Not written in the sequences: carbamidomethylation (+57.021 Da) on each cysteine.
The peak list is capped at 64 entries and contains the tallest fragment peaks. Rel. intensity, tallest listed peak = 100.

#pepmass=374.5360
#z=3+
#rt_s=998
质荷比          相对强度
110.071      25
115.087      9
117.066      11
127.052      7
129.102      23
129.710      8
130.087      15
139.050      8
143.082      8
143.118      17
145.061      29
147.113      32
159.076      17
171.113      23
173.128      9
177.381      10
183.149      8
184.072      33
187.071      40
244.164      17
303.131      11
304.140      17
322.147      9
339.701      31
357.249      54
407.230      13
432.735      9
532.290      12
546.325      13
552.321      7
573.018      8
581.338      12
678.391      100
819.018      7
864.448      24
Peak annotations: 147.113 [y1+] | 357.249 [y3+] | 581.338 [y5+] | 678.391 [y6+] | 339.701 [y6++] | 864.448 [y8+] | 432.735 [y8++] | 171.113 [b2+] | 129.102 [y1-H2O+] | 130.087 [y1-NH3+] | 143.118 [a2+] | 117.066 [internal GS-CO] | 127.052 [internal GS-H2O] | 145.061 [internal GS] | 159.076 [internal GE-CO] | 187.071 [internal GE] | 532.290 [internal PSHPI] | 110.071 [imm. H]
Shortlist:
  LGSGEPSHPIK	high, 99%
Matched intensity: 71%
Protein match: Arginyl-tRNA--protein transferase 1 (Ate1, Q9Z2A5)
Species: Mus musculus

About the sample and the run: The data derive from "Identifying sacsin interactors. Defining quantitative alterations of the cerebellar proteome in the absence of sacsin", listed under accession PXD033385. The study covers Homo sapiens and Mus musculus. The study asks what sacsin, the protein lost in the neurodegenerative ataxia ARSACS, does in neurons. Endogenous sacsin was immunoprecipitated from SH-SY5Y cells differentiated into neurons, with SACS knockout cells as the negative control, to find its interactors. Label-free proteomics compared cerebella of 5-month-old Sacs knockout and wild-type mice (3 each, each injected twice). Experimental condition: strain: C57BL/6; material: cerebellum; genotype: Sacs knockout; extract: whole tissue lysate (8 M urea); method: Orbitrap Exploris 480. The proteins were cleaved with trypsin. For these spectra the fragmentation method was HCD.